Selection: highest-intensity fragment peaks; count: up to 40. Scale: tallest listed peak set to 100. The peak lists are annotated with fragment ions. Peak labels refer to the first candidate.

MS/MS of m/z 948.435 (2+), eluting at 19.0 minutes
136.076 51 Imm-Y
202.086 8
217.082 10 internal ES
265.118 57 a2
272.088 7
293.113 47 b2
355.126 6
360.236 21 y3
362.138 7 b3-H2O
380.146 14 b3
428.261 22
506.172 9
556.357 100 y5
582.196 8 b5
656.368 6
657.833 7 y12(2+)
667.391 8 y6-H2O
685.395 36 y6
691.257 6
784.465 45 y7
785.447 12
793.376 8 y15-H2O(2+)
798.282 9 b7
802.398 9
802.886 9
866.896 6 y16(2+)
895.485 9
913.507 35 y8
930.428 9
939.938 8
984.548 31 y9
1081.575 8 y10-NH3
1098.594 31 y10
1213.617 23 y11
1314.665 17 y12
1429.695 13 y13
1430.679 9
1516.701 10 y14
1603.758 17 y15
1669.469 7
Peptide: YESSDTDNAEVEPVGRK (confidence 0.99)
Modified residues: none; Intensity explained: 82%; Bond coverage: 13 of 16; Observed mass: 1894.855 Da

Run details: Conditions of this sample: run type: standard. Which fragmentation method? HCD. Material: synthetic peptides.